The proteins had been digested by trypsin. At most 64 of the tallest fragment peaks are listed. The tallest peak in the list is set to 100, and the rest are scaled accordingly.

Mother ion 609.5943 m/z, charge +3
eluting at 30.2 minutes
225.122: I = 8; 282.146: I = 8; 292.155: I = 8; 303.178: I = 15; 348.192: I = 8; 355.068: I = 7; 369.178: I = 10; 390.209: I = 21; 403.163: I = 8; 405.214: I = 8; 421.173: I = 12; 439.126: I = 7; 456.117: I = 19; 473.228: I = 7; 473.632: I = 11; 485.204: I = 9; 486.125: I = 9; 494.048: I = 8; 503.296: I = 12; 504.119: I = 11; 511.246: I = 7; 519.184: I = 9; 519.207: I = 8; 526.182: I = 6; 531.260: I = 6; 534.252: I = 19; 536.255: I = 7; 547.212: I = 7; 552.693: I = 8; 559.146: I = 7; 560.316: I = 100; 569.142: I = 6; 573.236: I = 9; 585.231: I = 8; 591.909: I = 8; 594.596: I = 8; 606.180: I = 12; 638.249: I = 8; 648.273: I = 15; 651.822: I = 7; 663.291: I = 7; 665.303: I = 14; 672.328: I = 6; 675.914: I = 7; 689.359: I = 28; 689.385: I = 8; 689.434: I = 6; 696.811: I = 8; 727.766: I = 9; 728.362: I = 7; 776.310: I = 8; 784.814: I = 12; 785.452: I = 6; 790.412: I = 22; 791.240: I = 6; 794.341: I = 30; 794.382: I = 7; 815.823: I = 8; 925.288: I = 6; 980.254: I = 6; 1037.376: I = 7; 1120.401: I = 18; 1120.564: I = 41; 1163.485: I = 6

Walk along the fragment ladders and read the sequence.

In neutral form, the 3+ precursor at m/z 609.5943 has a mass of 1825.761 Da.

From a start of water plus a proton (19.018), the y ions read from the C-terminal end:
y2 303.178: +284.160 = possibly Q + R
y3 390.209: +87.031 = S
y4 503.296: +113.087 = L/I
y5 560.316: +57.020 = G
y6 689.359: +129.043 = E
y7 790.412: +101.053 = T
Remainder from the last y ion to MH+: 1036.36 = an unread stretch

b series (read from the N-terminus; start 1.007, a proton):
b 405.214: +404.207 = an unread stretch
b 534.252: +129.038 = E
b 665.303: +131.051 = M
b 794.341: +129.038 = E
b 1037.376: +243.035 = Y(+79.97)

Combined: (404.207 Da)EMEY(ph)TEGLS(284.160 Da). These steps give only the mass of each gap. L stands for leucine or isoleucine, which have the same mass.

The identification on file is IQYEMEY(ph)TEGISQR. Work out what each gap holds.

404.207 = IQY (calculated 404.206)
284.160 = QR (calculated 284.160)
Peptide mass: 1825.759 Da (calculated).

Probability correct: 0.99
Fragment assignments: y5 560.316 | b6 794.341 | y6 689.359 | y7 790.412 | y3 390.209 | b4 534.252 | b8-H2O 1120.401 | b5-NH3 648.273 | y2 303.178 | b5 665.303 | internal-QYE 421.173 | y4 503.296 | y12-NH3 2+ 784.814 | internal-MEY(ph) 504.119 | y9-NH3 2+ 573.236 | b3 405.214 | b2-NH3 225.122 | internal-QYE-H2O 403.163 | b7 1037.376 | y6-NH3 672.328